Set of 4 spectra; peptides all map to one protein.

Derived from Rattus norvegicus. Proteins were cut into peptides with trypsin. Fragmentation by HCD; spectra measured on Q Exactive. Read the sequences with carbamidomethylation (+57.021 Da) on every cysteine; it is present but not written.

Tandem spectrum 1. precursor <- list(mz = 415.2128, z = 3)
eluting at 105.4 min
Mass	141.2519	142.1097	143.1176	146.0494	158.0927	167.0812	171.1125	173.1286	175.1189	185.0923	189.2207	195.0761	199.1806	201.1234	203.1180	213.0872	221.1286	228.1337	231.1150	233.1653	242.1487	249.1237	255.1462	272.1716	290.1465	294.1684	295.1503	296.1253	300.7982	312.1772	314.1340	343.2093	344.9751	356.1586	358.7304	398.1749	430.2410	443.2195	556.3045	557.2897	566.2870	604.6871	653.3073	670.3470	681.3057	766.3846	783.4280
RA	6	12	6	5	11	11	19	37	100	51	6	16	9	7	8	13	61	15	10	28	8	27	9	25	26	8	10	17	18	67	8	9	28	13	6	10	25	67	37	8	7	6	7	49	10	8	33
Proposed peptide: DPTFLNLMHR
Match confidence: very high
Labelled peaks:
158.0927	y1-NH3
175.1189	y1
185.0923	a2
195.0761	b2-H2O
213.0872	b2
221.1286	int. TF-CO
228.1337	int. LN
231.1150	int. TF-H2O
249.1237	int. TF
294.1684	y2-H2O
295.1503	y2-NH3
296.1253	b3-H2O
312.1772	y2
314.1340	b3
443.2195	y3
556.3045	y4
670.3470	y5
783.4280	y6

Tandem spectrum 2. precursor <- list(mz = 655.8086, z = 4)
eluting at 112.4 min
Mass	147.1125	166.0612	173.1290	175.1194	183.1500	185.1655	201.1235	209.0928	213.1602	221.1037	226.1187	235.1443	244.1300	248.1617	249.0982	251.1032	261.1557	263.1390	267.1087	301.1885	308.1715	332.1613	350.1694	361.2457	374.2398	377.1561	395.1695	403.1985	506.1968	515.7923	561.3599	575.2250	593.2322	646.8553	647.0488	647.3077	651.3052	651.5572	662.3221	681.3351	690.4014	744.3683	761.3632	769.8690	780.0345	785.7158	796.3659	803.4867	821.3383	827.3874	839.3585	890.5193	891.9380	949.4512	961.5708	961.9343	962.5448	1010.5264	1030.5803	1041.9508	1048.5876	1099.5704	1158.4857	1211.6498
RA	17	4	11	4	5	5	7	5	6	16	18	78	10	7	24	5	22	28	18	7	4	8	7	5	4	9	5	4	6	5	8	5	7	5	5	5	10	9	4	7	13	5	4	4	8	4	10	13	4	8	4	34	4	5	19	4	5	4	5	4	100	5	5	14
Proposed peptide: EHQESLDKDNPRDFIDCFLNK
Match confidence: very high
Labelled peaks:
147.1125	y1
244.1300	y2-NH3
249.0982	b2-H2O
261.1557	y2
267.1087	b2
374.2398	y3
377.1561	b3-H2O
395.1695	b3
506.1968	b4-H2O
593.2322	b5-H2O
651.3052	precursor-H2O^4
651.5572	precursor-NH3^4
681.3351	y5
744.3683	int. PRDFID
761.3632	y12-NH3^2
769.8690	y12^2
796.3659	y6
821.3383	b7-H2O
827.3874	y13^2
839.3585	b7
961.9343	b16-NH3^2
1041.9508	b17-NH3^2
Apparently also in the isolation window: VYSASLESLLTK (2+), giving y2 248.1617, b2 263.1390, b3 350.1694, y3 361.2457, y5 561.3599, y6 690.4014, y7 803.4867, y8 890.5193, y10 1048.5876, y11 1211.6498

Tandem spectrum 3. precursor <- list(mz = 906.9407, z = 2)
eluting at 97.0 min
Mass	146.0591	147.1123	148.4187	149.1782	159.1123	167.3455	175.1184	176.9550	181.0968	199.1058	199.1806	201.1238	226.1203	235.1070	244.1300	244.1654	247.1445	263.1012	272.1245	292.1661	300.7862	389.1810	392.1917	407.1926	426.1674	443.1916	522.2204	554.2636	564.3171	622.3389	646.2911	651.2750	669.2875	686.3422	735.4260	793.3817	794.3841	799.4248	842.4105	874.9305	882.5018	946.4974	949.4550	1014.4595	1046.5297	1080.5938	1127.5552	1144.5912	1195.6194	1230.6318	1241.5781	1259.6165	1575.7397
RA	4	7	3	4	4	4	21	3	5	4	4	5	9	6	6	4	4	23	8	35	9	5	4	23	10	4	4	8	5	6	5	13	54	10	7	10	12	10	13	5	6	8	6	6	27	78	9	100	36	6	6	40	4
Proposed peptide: FDYKDPTFLNLM(ox)HR
Match confidence: very high
Labelled peaks:
175.1184	y1
181.0968	int. PT-H2O
199.1058	int. PT
235.1070	a2
244.1300	int. KD
263.1012	b2
292.1661	int. YK
407.1926	int. DYK
426.1674	b3
522.2204	int. DYKD
554.2636	b4
622.3389	y5-CH4SO
651.2750	b5-H2O
669.2875	b5
686.3422	y5
735.4260	y6-CH4SO
799.4248	y6
946.4974	y7
1014.4595	b8
1080.5938	y9-CH4SO
1127.5552	b9
1144.5912	y9
1195.6194	y10-CH4SO
1241.5781	b10
1259.6165	y10

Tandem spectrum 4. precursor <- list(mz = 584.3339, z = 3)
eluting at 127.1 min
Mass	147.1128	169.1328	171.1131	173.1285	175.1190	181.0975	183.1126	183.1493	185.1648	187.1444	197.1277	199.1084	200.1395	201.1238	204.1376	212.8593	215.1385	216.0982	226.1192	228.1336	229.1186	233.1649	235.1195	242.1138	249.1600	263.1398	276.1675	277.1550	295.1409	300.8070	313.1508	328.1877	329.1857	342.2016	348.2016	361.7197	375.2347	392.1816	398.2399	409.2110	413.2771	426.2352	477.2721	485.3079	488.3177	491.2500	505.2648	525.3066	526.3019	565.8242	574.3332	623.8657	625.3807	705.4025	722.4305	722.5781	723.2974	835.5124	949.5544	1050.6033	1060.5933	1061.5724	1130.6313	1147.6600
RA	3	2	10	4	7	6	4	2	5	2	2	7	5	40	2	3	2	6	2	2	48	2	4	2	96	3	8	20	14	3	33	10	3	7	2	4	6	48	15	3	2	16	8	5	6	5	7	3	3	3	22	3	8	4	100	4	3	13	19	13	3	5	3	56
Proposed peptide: YIDLVPTNLPHLVTR
Match confidence: very high
Labelled peaks:
169.1328	int. VP-CO
171.1131	int. PT-CO
173.1285	int. VT-CO
175.1190	y1
181.0975	int. PT-H2O
183.1126	int. VT-H2O
197.1277	int. VP
199.1084	int. PT
200.1395	int. NL-CO
201.1238	int. VT
216.0982	int. TN
228.1336	int. NL
229.1186	int. ID
235.1195	int. PH
249.1600	a2
276.1675	y2
277.1550	b2
295.1409	int. PTN-H2O
313.1508	int. PTN
328.1877	int. DLV
342.2016	int. IDL
348.2016	int. LPH
361.7197	y6^2
375.2347	y3
392.1816	b3
426.2352	int. PTNL
477.2721	a4
488.3177	y4
505.2648	b4
565.8242	y10-NH3^2
574.3332	y10^2
623.8657	y11^2
625.3807	y5
705.4025	y6-NH3
722.4305	y6
835.5124	y7
949.5544	y8
1050.6033	y9
1130.6313	y10-NH3
1147.6600	y10

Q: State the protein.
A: Cytochrome P450 2C11 (Cyp2c11, P08683).

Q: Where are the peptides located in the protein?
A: FDYKDPTFLNLMHR (187-200), DPTFLNLMHR (191-200), EHQESLDKDNPRDFIDCFLNK (250-270), YIDLVPTNLPHLVTR (358-372).

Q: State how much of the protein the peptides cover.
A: Coverage by residue: 50 of 500 (10%).